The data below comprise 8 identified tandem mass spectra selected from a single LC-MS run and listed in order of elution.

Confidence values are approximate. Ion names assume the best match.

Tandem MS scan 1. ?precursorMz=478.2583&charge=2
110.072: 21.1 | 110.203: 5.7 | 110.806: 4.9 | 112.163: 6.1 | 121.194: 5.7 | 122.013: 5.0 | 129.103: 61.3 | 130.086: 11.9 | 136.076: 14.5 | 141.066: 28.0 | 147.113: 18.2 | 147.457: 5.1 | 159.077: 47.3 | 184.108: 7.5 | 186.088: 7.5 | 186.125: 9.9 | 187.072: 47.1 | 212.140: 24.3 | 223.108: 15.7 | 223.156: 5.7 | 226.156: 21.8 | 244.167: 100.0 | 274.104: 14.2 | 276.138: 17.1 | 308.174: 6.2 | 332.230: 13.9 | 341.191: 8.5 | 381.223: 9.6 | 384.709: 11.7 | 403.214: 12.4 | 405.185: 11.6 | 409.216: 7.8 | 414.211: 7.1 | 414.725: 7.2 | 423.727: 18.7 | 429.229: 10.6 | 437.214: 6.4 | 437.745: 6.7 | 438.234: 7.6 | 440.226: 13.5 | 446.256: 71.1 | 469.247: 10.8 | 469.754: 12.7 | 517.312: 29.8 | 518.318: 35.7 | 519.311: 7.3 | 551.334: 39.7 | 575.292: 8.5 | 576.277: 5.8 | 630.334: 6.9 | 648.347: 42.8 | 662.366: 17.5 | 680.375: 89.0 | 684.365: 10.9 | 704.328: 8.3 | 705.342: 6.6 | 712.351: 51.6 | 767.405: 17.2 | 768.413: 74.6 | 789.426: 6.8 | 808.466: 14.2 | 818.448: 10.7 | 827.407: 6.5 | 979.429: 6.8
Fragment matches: imm H 110.072; y1-H2O 129.103; y1-NH3 130.086; y1 147.113; b2-CH4SO 212.140; y2-H2O 226.156; y2 244.167; b2 276.138; internal-GIH 308.174; y3 381.223; b3 405.185; internal-EGIH 437.214; precursor-CH4SO(2+) 446.256; precursor-H2O(2+) 469.247; y5 551.334; b5 575.292; b6-CH4SO 648.347; y6-H2O 662.366; y6 680.375; b6 712.351; y7 808.466
Putative peptide: M(ox)KEGIHPK [99%]
Theoretical neutral mass: 954.4957 Da
Precursor mass error: +6.6 ppm
Bonds covered: 6 of 7
Neutral mass: 954.502 Da

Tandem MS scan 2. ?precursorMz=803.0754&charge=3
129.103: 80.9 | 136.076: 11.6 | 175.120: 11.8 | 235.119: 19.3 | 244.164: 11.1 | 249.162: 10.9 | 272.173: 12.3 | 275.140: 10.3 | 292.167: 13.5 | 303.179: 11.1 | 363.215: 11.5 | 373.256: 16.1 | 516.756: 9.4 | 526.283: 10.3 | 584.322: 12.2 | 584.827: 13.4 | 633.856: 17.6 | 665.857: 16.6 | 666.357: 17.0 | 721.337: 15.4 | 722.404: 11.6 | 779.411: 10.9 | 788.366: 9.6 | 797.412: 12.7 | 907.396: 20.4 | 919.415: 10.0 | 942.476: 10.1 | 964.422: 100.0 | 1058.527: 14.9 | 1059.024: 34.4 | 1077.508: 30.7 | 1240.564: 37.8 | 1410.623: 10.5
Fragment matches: imm Y 136.076; y1 175.120; internal-PH 235.119; b2-NH3 275.140; b2 292.167; y3 303.179; internal-PHK 363.215; b4 526.283; b10(2+) 584.322; b10(2+) isotope 584.827; b11(2+) 665.857; b11(2+) isotope 666.357; y7 721.337; b12(2+) 722.404; b14(2+) 779.411; precursor-NH3(3+) 797.412; y9 907.396; y10 964.422; y20(2+) 1058.527; y20(2+) isotope 1059.024; y11 1077.508; y12 1240.564
Putative peptide: KYPHKPIM(ox)GVYLGGESMAEGAR [90%]
Theoretical neutral mass: 2406.1824 Da
Precursor mass error: +9.1 ppm
Bonds covered: 10 of 21
Neutral mass: 2406.204 Da

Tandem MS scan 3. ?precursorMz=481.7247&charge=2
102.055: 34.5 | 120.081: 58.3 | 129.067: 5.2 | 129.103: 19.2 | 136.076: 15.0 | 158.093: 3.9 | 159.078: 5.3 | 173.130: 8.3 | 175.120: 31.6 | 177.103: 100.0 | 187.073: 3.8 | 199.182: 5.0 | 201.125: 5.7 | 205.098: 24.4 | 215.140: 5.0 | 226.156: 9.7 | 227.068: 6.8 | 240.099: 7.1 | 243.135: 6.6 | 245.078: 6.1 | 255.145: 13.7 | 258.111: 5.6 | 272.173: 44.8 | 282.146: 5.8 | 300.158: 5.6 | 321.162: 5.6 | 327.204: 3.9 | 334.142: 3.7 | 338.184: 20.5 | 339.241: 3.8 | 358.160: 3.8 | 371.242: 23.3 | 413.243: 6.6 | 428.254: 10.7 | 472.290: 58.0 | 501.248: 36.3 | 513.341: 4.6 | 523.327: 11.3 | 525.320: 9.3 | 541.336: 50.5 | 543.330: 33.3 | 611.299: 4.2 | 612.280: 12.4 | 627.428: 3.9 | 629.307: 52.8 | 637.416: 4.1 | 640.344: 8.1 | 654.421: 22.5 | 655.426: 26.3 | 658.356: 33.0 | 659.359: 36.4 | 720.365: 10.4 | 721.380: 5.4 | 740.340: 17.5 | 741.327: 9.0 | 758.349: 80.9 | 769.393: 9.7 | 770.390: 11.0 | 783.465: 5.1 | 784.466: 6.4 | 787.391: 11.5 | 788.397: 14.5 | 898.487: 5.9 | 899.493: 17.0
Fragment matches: imm E 102.055; imm F 120.081; imm Y 136.076; y1-NH3 158.093; y1 175.120; a2 177.103; b2 205.098; internal-EQ-H2O 240.099; internal-EQ 258.111; b3 334.142; y2 338.184; y3 501.248; y4-H2O 611.299; y4-NH3 612.280; y4 629.307; y5-H2O 740.340; y5-NH3 741.327; y5 758.349
Putative peptide: GFEQYYR [99%]
Theoretical neutral mass: 961.4294 Da
Precursor mass error: +5.7 ppm
Bonds covered: 5 of 6
Neutral mass: 961.435 Da
Probable second peptide in the scan: KPTTILEDATVPR [z=3] - b2 226.156; y2 272.173; b3 327.204; y3 371.242; b4 428.254; y4 472.290; b5 541.336; y5 543.330; b6 654.421; y6 658.356; b7 783.465; b8 898.487

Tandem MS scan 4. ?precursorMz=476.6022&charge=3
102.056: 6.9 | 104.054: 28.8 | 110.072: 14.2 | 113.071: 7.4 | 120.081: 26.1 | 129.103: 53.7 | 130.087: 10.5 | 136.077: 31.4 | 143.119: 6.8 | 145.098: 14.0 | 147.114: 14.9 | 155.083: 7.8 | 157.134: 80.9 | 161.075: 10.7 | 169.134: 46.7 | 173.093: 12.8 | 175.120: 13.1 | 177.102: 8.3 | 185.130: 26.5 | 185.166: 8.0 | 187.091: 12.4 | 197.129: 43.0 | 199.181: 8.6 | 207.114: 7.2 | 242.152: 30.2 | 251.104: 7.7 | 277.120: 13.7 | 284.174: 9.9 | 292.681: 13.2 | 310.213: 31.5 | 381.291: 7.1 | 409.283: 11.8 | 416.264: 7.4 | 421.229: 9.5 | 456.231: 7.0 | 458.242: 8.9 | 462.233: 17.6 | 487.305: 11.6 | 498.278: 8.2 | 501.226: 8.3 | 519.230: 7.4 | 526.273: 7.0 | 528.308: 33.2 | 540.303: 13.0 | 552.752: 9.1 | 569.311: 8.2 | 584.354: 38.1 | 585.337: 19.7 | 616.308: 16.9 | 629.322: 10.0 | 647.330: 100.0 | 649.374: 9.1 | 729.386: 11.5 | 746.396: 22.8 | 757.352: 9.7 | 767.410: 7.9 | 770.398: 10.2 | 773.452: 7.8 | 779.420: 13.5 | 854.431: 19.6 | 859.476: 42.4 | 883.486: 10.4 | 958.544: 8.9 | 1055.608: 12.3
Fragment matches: imm E 102.056; imm M 104.054; imm H 110.072; y1-H2O 129.103; y1-NH3 130.087; y1 147.114; a2 157.134; internal-PV-CO 169.134; b2 185.130; internal-PV 197.129; b3 242.152; y2 284.174; internal-PVL 310.213; internal-PVLV 409.283; y3 421.229; internal-PEHH 501.226; y9(2+) 528.308; b6 569.311; y5-H2O 629.322; y5 647.330; y6-NH3 729.386; y6 746.396; y7 859.476; y8 958.544; y9 1055.608
Putative peptide: ALGMPVLVPEHHK [99%]
Theoretical neutral mass: 1426.7755 Da
Precursor mass error: +6.5 ppm
Bonds covered: 10 of 12
Neutral mass: 1426.785 Da

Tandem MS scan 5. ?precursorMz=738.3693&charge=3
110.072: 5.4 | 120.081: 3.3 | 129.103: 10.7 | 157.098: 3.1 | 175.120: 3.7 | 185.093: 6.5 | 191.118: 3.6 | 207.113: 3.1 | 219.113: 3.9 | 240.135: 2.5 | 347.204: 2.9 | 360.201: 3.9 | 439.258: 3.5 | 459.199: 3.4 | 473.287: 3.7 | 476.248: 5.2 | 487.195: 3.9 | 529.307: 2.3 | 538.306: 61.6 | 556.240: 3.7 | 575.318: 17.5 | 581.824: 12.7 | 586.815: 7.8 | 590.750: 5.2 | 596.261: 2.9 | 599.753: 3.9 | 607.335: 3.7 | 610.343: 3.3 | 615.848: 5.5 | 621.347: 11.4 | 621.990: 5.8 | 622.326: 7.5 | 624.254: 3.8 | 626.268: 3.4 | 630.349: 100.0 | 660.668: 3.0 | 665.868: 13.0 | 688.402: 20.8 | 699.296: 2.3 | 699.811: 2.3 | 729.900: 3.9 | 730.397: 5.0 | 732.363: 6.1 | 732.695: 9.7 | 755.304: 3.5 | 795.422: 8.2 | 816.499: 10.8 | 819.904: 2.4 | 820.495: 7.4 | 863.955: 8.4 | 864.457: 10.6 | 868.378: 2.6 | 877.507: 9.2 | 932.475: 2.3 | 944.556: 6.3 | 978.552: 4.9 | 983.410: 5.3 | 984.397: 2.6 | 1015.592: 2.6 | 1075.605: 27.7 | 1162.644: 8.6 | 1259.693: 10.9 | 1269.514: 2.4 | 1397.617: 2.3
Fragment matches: imm H 110.072; y1 175.120; a2 207.113; y3 347.204; a4 459.199; y4 476.248; b4 487.195; b9(2+) 556.240; y5 575.318; b10-H2O(2+) 590.750; a5 596.261; b10(2+) 599.753; y11-NH3(2+) 607.335; y11(2+) 615.848; y16(3+) 621.990; y16(3+) isotope 622.326; b5 624.254; b11-H2O(2+) 626.268; y6 688.402; b12(2+) 699.296; y13(2+) 729.900; y13(2+) isotope 730.397; precursor-H2O(3+) 732.363; precursor-NH3(3+) 732.695; b6 755.304; y14(2+) 795.422; y7 816.499; b14(2+) 819.904; y15(2+) 863.955; y15(2+) isotope 864.457; b7 868.378; y16(2+) 932.475; y8 944.556; b8 983.410; y9 1015.592
Putative peptide: AYDHHMLDQSAQKIVETAR [99%]
Theoretical neutral mass: 2212.0695 Da
Precursor mass error: +7.5 ppm
Bonds covered: 15 of 18
Neutral mass: 2212.086 Da

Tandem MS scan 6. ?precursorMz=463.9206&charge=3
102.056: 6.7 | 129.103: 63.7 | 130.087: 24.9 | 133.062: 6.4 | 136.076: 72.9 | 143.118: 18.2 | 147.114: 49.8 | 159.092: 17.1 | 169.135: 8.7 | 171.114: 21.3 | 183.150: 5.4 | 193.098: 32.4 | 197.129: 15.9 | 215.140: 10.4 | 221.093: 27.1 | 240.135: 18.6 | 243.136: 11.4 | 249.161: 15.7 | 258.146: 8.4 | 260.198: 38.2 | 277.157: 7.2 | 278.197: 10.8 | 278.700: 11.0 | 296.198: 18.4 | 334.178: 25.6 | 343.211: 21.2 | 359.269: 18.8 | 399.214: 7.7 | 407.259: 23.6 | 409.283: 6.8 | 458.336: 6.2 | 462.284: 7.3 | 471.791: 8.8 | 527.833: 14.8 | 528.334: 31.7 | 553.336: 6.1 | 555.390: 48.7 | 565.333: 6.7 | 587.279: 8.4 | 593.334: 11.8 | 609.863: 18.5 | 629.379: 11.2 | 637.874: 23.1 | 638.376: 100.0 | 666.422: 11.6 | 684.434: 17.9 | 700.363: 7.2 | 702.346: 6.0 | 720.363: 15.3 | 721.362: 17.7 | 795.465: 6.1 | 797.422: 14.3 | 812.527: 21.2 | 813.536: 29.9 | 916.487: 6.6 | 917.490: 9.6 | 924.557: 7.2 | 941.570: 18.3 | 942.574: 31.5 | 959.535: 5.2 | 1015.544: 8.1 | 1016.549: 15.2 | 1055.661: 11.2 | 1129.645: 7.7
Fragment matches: imm E 102.056; imm W 159.092; y3 343.211; y7(2+) 399.214; b3 407.259; y5 587.279; b4 593.334; y6 700.363; y7 797.422
Putative peptide: RIHWPLEDPAR [90%]
Theoretical neutral mass: 1388.7313 Da
Precursor mass error: +6.2 ppm
Bonds covered: 5 of 10
Neutral mass: 1388.740 Da
Probable second peptide in the scan: LGYLEKEPVVLK [z=3] - y1 147.114; b2 171.114; y2 260.198; b3 334.178; y3 359.269; y4 458.336; y5 555.390; y6 684.434; y7 812.527; y8 941.570

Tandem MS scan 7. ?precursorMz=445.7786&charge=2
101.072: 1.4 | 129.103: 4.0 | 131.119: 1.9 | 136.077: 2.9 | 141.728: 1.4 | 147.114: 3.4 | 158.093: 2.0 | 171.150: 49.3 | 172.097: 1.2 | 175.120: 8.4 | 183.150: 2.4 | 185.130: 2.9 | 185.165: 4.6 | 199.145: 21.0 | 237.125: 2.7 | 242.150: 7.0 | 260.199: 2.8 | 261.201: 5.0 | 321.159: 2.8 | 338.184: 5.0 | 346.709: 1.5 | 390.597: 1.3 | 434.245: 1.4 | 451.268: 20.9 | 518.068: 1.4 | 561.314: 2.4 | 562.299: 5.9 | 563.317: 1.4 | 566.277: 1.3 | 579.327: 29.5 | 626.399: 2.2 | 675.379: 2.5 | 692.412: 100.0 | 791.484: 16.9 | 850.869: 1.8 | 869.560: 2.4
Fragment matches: y1-H2O 129.103; y1 147.114; a2 171.150; b2 199.145; y5(2+) 346.709; y4-H2O 561.314; y4-NH3 562.299; y4 579.327; y5-NH3 675.379; y5 692.412; y6 791.484
Putative peptide: VVLFERK [95%]
Theoretical neutral mass: 889.5385 Da
Precursor mass error: +4.6 ppm
Bonds covered: 4 of 6
Neutral mass: 889.543 Da

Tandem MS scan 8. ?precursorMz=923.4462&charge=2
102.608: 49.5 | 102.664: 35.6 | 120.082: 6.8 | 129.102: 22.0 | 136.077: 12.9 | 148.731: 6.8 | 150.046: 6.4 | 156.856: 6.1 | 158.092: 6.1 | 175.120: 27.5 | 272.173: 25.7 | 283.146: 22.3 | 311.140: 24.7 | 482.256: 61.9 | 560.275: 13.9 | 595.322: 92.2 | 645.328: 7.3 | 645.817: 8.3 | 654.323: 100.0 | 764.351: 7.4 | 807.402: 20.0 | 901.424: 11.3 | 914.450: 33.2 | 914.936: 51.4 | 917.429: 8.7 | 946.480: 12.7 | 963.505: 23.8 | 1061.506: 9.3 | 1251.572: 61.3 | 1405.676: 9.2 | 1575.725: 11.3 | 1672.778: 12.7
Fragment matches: imm F 120.082; imm Y 136.077; y1-NH3 158.092; y1 175.120; a2 283.146; b2 311.140; y8(2+) 482.256; y5 595.322; y11(2+) 654.323; y7 807.402; precursor-NH3(2+) 914.936; y8-NH3 946.480; y8 963.505; y9-NH3 1061.506; b10 1251.572
Putative peptide: YFLDQTDRPDSLGYR [90%]
Theoretical neutral mass: 1844.8693 Da
Precursor mass error: +4.6 ppm
Bonds covered: 6 of 14
Neutral mass: 1844.878 Da

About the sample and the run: Organism of origin: Desulfofundulus sp. TPOSR. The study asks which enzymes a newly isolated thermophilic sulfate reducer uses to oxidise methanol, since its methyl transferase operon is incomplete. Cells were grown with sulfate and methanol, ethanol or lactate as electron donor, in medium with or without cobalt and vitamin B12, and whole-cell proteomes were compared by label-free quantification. The sample: strain: TPOSR (DSM 110707); genome: GCF_011393055.1; material: cells; treatment: lactate (20 mM) as electron donor; time: mid-exponential phase. Cleaved with trypsin. The instrument in this experiment was Orbitrap Exploris 480; ions were fragmented by HCD.